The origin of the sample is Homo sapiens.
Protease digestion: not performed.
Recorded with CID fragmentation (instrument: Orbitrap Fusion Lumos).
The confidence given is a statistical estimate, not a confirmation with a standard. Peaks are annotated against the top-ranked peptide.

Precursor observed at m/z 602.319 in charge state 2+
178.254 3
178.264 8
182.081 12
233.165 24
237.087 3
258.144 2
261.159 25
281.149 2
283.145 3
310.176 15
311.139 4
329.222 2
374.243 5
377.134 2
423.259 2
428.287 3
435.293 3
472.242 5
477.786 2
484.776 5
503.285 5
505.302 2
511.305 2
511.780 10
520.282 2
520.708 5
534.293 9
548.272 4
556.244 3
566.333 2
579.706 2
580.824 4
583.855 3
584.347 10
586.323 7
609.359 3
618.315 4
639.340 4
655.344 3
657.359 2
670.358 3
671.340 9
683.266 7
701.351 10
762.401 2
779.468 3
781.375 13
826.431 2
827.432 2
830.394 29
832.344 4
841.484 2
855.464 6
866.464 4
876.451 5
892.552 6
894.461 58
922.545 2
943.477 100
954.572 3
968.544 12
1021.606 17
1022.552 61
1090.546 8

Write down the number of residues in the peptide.
Residues: 9.

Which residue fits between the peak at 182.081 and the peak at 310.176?
Subtraction gives 128.095, which matches the residue mass of lysine (K) (128.095).

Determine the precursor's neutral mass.
Applying (m/z − 1.00728) × 2 yields 1202.623 Da.

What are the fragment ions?
y(1) = 182.081, a(2) = 233.165, b(2) = 261.159, y(2) = 310.176, b(3) = 374.243, y(3) = 423.259, y(7)^2 = 472.242, b(4) = 503.285, b(8)^2 = 511.780, y(4) = 586.323, b(5) = 618.315, y(5) = 701.351, b(6) = 781.375, y(6) = 830.394, a(7) = 866.464, b(7)-18 = 876.451, b(7) = 894.461, y(7) = 943.477, b(8) = 1022.552, y(8) = 1090.546

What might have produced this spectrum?
- IFIEDYLKY: 99%

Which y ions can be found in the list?
y1, y2, y3, y4, y5, y6, y7 and y8.

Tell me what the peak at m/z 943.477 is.
mz=943.477; ion=y(7); description=the last 7 residues (IEDYLKY), charge 1+